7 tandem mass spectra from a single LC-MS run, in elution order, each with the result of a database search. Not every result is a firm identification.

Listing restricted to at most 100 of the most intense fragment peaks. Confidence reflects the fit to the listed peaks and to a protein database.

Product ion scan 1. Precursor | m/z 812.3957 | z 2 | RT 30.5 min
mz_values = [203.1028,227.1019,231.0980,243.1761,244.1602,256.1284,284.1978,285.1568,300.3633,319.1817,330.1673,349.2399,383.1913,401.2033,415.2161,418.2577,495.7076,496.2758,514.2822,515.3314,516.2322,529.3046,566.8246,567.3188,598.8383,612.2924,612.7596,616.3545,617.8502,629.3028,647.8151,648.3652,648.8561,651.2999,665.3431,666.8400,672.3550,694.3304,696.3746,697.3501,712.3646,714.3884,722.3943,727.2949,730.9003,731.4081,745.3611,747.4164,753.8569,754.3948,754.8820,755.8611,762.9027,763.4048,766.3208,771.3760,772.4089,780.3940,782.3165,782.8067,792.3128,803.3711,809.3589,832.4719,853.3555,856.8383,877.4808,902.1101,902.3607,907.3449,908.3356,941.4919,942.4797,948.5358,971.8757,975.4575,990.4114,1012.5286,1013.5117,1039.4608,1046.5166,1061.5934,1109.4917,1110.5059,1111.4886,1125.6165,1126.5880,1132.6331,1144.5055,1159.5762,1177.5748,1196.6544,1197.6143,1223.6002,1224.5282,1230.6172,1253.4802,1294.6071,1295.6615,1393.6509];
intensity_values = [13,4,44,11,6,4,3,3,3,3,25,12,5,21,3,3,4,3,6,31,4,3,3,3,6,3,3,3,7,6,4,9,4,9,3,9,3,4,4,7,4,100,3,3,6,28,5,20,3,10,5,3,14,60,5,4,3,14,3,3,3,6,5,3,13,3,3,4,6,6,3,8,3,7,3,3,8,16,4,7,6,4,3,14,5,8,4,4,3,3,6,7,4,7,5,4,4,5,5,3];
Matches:
1) TEVALAK[+4.0251]DM[+15.9949]ES[+79.9663]PTK[+4.0251] (prob. 98%)
PTMs: a SILAC label on K7, oxidation on M9, phosphorylation on S11 and a SILAC label on K14
Cleavages seen: 9 of 13
Identified fragments: y3 (349.2399), y4 (516.2322), y6 (792.3128), y7 (907.3449), y8 (1039.4608), y9 (1110.5059), y10 (1223.6002), y10^2+ (612.2924), y11 (1294.6071), y11^2+ (647.8151), y12^2+ (697.3501), b2 (231.0980), b3 (330.1673), b4 (401.2033), b5 (514.2822), b8 (832.4719), y4-H3PO4 (418.2577), y6-H3PO4 (694.3304), y7-H3PO4 (809.3589), y8-H3PO4 (941.4919), y9-H3PO4 (1012.5286), y10-H3PO4 (1125.6165), y11-H3PO4 (1196.6544), y11-CH4SO (1230.6172), y12-H3PO4^2+ (648.3652), b4-H2O (383.1913), b5-H2O (496.2758), b6-H2O (567.3188), b11-H3PO4 (1177.5748), a2 (203.1028), p-H3PO4^2+ (763.4048), p-CH4SO^2+ (780.3940), internal VAL (284.1978)

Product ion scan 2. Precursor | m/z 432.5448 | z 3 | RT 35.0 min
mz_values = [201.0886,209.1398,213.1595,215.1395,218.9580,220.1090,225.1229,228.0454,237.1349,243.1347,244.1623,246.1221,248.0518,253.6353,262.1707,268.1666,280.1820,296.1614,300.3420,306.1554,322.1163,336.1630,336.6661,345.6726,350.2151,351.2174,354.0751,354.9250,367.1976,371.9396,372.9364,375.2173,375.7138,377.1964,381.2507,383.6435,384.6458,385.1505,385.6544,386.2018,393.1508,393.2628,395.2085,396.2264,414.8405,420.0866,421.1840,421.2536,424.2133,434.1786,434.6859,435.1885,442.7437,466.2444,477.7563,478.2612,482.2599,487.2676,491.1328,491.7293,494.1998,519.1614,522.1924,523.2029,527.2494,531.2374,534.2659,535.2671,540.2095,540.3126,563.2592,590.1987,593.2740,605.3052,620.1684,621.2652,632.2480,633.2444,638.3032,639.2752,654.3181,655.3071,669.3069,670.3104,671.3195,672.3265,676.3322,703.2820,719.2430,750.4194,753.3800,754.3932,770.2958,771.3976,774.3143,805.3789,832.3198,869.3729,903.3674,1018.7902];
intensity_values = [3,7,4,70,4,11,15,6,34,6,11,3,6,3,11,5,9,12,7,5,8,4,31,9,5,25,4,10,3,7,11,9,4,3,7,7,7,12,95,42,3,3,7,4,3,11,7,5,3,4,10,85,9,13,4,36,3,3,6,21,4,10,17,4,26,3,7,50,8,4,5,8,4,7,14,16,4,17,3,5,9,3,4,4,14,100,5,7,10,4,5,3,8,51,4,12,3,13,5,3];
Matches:
1) EIAIVHS[+79.9663]DAEK[+4.0251] (prob. 99%)
PTMs: phosphorylation on S7 and a SILAC label on K11
Cleavages seen: 8 of 10
Identified fragments: y2 (280.1820), y3 (351.2174), y4 (466.2444), y5 (633.2444), y6 (770.2958), y6^2+ (385.6544), y7 (869.3729), y7^2+ (435.1885), y8^2+ (491.7293), y9^2+ (527.2494), b2 (243.1347), y2-H2O (262.1707), y5-H3PO4 (535.2671), y6-H3PO4 (672.3265), y6-H3PO4^2+ (336.6661), y7-H3PO4 (771.3976), y7-H3PO4^2+ (386.2018), y8-H3PO4^2+ (442.7437), y9-H3PO4^2+ (478.2612), b2-H2O (225.1229), b3-H2O (296.1614), b8-H3PO4^2+ (424.2133), a2 (215.1395), internal AE (201.0886), internal VH-CO (209.1398), internal IV (213.1595), internal VH (237.1349), internal AIVH (421.2536), internal VHS[+79.9663]D (519.1614)

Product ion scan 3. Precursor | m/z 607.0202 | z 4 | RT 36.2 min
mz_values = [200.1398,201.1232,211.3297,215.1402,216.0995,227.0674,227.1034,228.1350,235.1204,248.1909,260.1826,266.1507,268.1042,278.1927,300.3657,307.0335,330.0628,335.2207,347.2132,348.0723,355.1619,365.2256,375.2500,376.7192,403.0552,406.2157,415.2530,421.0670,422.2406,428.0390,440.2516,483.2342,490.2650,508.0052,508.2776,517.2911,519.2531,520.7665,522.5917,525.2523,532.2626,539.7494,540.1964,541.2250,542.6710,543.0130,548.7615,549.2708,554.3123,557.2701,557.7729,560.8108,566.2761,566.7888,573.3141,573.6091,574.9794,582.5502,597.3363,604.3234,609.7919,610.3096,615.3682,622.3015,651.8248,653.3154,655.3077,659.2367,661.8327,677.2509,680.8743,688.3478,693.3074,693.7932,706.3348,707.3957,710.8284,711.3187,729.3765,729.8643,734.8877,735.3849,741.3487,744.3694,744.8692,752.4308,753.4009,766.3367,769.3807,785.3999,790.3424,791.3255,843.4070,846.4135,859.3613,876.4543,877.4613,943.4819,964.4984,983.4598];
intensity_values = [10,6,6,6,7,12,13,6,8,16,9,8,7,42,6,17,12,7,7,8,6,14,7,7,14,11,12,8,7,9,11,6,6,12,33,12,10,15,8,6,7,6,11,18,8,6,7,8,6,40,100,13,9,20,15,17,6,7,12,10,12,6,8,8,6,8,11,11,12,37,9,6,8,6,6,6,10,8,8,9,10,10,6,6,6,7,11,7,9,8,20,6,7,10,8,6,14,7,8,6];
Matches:
1) HPPDDDLSQDSPEQEAS[+79.9663]K[+4.0251]SPR[+6.0201] (prob. 70%)
2) HPPDDDLSQDSPEQEASK[+4.0251]S[+79.9663]PR[+6.0201] (prob. 15%)
Localization is not certain.
Identified fragments (top candidate): y2 (278.1927), y3 (365.2256), y6 (735.3849), y10^2+ (609.7919), y11^2+ (653.3154), y12^2+ (710.8284), b2 (235.1204), b6 (677.2509), b7 (790.3424), y2-H2O (260.1826), y3-H2O (347.2132), y7-H2O (846.4135), y10-H3PO4^2+ (560.8108), y11-H3PO4^2+ (604.3234), y12-H3PO4^2+ (661.8327), y13-NH3^2+ (766.3367), y14-H3PO4^2+ (769.3807), b6-H2O (659.2367), b8-H2O (859.3613), internal PEQ (355.1619), internal PPDDD (540.1964)

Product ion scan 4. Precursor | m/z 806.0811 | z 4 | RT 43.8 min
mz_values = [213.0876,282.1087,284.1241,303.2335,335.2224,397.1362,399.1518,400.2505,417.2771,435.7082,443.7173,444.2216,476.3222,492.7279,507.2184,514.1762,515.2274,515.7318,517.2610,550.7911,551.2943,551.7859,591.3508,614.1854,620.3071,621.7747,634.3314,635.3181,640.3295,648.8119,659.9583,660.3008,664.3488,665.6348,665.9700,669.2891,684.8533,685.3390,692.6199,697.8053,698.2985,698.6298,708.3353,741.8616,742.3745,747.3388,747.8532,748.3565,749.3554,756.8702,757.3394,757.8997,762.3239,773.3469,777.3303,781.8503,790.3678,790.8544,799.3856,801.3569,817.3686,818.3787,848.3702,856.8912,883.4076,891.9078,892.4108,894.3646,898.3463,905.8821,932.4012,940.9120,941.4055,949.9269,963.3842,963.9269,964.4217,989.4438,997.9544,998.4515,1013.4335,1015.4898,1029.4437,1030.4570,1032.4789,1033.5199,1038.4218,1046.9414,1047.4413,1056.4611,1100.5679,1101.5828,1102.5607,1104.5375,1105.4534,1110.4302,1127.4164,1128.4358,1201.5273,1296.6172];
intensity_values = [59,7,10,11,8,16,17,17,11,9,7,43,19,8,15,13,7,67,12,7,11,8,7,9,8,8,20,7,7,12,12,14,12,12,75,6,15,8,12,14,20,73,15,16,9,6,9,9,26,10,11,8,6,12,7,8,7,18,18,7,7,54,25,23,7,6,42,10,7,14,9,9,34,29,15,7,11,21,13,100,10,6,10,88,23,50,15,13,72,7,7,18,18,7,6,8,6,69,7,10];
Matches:
1) K[+4.0251]GLNGC[+57.0215]DS[+79.9663]PDPDADDSVGHS[+79.9663]PESEDK[+4.0251]YR[+6.0201] (prob. 99%)
PTMs: a SILAC label on K1, carbamidomethylation on C6, phosphorylation on S8, phosphorylation on S20, a SILAC label on K26 and a heavy SILAC label on R28
Cleavages seen: 15 of 27
Identified fragments: y3 (476.3222), y4 (591.3508), y8 (1033.5199), y8^2+ (517.2610), y10^2+ (669.2891), y11^2+ (697.8053), y12^2+ (747.3388), y13^2+ (790.8544), y14^2+ (848.3702), y15^2+ (905.8821), y16^2+ (941.4055), y18^2+ (1047.4413), y18^3+ (698.6298), b3 (303.2335), b4 (417.2771), b6 (634.3314), b7 (749.3554), b10 (1128.4358), y10-H3PO4^2+ (620.3071), y11-H3PO4 (1296.6172), y11-H3PO4^2+ (648.8119), y13-H3PO4^2+ (741.8616), y13-H2O^2+ (781.8503), y14-H3PO4^2+ (799.3856), y15-H3PO4^2+ (856.8912), y16-H3PO4^2+ (892.4108), y16-H2O^2+ (932.4012), y17-H3PO4^2+ (949.9269), y18-H3PO4^2+ (998.4515), b4-NH3 (400.2505), b8-H3PO4 (818.3787), b8-H2O (898.3463), b10-H3PO4 (1030.4570), b10-H2O (1110.4302), b10-H3PO4^2+ (515.7318), b12-H3PO4^2+ (621.7747), internal PD (213.0876), internal PDA (284.1241), internal DPDA (399.1518), internal PDADD (514.1762)

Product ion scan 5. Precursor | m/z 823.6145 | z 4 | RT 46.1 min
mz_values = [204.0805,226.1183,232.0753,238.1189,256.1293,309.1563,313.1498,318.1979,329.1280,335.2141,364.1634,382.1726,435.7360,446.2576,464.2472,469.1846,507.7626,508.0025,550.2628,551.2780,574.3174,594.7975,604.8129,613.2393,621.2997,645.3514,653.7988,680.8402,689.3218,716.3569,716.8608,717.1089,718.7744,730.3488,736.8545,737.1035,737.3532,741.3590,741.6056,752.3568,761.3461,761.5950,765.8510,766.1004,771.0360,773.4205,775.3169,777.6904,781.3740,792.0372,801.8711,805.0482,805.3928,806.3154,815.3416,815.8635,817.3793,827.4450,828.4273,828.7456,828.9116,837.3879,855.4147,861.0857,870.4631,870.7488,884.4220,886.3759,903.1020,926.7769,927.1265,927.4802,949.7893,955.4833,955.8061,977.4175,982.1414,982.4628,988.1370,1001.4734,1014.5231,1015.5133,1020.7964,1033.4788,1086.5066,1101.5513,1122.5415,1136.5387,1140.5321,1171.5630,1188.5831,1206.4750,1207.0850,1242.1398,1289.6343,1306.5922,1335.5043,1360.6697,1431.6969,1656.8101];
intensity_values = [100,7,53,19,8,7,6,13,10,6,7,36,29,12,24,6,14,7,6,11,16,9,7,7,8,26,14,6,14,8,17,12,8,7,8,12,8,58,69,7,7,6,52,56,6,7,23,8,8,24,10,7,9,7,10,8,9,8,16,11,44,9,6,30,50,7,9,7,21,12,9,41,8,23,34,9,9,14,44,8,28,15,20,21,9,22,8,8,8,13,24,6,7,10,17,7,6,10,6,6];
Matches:
1) C[+57.0215]APSAGS[+79.9663]PAAAVGR[+6.0201]ES[+79.9663]PGAAATSSSGPQAQQHR[+6.0201] (prob. 75%)
2) C[+57.0215]APS[+79.9663]AGSPAAAVGR[+6.0201]ES[+79.9663]PGAAATSSSGPQAQQHR[+6.0201] (prob. 25%)
Localization is not certain.
Identified fragments (top candidate): y2 (318.1979), y3 (446.2576), y4 (574.3174), y5 (645.3514), y6 (773.4205), y7 (870.4631), y7^2+ (435.7360), y8 (927.4802), y8^2+ (464.2472), y9 (1014.5231), y9^2+ (507.7626), y10 (1101.5513), y10^2+ (551.2780), y11 (1188.5831), y11^2+ (594.7975), y12 (1289.6343), y13 (1360.6697), y13^2+ (680.8402), y14 (1431.6969), y14^2+ (716.3569), y17 (1656.8101), y17^2+ (828.9116), y21^2+ (1086.5066), y23^2+ (1171.5630), y23^3+ (781.3740), y24^2+ (1207.0850), y24^3+ (805.0482), y26^3+ (861.0857), y31^3+ (1020.7964), y31^4+ (765.8510), b2 (232.0753), b3 (329.1280), y26-H3PO4^2+ (1242.1398), b5-H2O (469.1846), b7-H3PO4 (613.2393), a2 (204.0805), internal PQ (226.1183), internal APS-H2O (238.1189), internal APS (256.1293), internal PSAG (313.1498), y31^4+ M+1 (766.1004)

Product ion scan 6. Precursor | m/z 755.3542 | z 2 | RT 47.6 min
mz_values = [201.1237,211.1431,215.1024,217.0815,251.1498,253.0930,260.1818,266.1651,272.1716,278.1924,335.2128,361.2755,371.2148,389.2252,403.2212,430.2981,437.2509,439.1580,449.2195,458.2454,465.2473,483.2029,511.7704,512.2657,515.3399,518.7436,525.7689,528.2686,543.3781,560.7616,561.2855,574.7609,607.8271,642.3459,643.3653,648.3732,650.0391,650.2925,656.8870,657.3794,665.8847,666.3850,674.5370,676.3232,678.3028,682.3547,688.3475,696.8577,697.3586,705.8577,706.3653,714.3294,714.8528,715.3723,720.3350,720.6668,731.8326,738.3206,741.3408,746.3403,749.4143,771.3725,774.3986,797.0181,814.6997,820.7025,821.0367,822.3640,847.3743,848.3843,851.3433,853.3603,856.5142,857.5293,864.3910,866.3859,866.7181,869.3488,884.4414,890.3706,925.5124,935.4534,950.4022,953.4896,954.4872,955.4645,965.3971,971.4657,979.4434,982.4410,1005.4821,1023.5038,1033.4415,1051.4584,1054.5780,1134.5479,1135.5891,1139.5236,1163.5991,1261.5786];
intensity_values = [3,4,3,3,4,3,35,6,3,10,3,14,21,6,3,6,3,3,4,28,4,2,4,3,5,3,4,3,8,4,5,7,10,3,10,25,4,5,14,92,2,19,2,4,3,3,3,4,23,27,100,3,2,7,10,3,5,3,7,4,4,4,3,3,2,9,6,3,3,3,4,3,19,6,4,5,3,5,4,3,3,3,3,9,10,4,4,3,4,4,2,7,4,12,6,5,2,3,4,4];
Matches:
1) R[+6.0201]PES[+79.9663]PSEIS[+79.9663]PIK[+4.0251] (prob. 99%)
PTMs: a heavy SILAC label on R1, phosphorylation on S4, phosphorylation on S9 and a SILAC label on K12
Cleavages seen: 6 of 11
Identified fragments: y3 (361.2755), y4 (528.2686), y8 (954.4872), b2 (260.1818), b3 (389.2252), b7 (869.3488), b8 (982.4410), y4-H3PO4 (430.2981), y5-H3PO4 (543.3781), y8-H3PO4 (856.5142), y9-H3PO4 (1023.5038), b3-H2O (371.2148), b4-H3PO4 (458.2454), b7-H3PO4 (771.3725), b7-H2O (851.3433), b8-NH3^2+ (483.2029), b9-H3PO4 (1051.4584), b10-H3PO4^2+ (574.7609), p-H3PO4^2+ (706.3653)

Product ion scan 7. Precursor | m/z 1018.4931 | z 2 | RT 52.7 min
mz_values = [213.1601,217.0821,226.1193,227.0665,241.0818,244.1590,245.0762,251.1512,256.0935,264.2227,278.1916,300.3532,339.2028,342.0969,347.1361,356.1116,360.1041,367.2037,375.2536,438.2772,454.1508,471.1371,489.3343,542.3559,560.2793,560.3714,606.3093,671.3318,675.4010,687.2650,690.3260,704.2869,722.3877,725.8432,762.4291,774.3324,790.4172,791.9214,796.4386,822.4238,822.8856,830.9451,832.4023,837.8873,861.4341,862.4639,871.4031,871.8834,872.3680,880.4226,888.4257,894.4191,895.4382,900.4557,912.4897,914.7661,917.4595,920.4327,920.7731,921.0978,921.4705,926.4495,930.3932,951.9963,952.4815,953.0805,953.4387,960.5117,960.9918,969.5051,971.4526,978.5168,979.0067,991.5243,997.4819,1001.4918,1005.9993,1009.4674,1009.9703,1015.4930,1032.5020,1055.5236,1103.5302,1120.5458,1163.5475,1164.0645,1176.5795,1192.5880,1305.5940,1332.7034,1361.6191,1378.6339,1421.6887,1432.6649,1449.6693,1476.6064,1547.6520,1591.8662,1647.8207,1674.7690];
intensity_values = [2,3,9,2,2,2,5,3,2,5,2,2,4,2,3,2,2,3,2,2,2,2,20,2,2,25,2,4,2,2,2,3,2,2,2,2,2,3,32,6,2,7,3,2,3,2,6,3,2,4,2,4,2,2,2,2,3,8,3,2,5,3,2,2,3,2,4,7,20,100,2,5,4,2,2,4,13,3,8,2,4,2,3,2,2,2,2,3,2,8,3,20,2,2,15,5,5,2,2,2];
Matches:
1) NYS[+79.9663]PR[+6.0201]PESGTVSDAPQLK[+4.0251] (prob. 85%)
PTMs: phosphorylation on S3, a heavy SILAC label on R5 and a SILAC label on K18
Cleavages seen: 8 of 17
Identified fragments: y2 (264.2227), y4 (489.3343), y5 (560.3714), y6 (675.4010), y7 (762.4291), y13 (1332.7034), y15 (1591.8662), y15^2+ (796.4386), b5 (704.2869), b7 (930.3932), b13 (1476.6064), b14 (1547.6520), b14^2+ (774.3324), y3-NH3 (375.2536), y16-H3PO4^2+ (830.9451), y17-H3PO4^2+ (912.4897), b3-H3PO4 (347.1361), b5-H3PO4 (606.3093), b5-NH3 (687.2650), b7-H3PO4 (832.4023), b11-H3PO4 (1176.5795), b13-H3PO4 (1378.6339), b14-H3PO4 (1449.6693), b16-H3PO4 (1674.7690), b16-H3PO4^2+ (837.8873), p-H3PO4^2+ (969.5051), p-NH3^2+ (1009.9703), internal ES (217.0821), internal PQ (226.1193), internal PQL (339.2028)

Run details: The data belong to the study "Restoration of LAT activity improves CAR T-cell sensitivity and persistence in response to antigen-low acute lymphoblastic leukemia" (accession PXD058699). This sample is of Homo sapiens origin. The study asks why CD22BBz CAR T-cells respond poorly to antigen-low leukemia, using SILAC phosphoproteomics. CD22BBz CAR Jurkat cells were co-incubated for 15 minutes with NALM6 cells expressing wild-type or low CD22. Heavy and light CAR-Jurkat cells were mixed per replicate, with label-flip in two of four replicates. Experimental condition: strain: Jurkat (CD22BBz CAR clone) co-incubated with NALM6; material: cells; time: 15 min co-incubation; extract: phosphopeptides (TiO2 and Fe-NTA enrichment); fraction: high pH fraction 6. The protein sample was treated with trypsin for digestion. The instrument in this experiment was Q Exactive HF-X; ions were fragmented by HCD.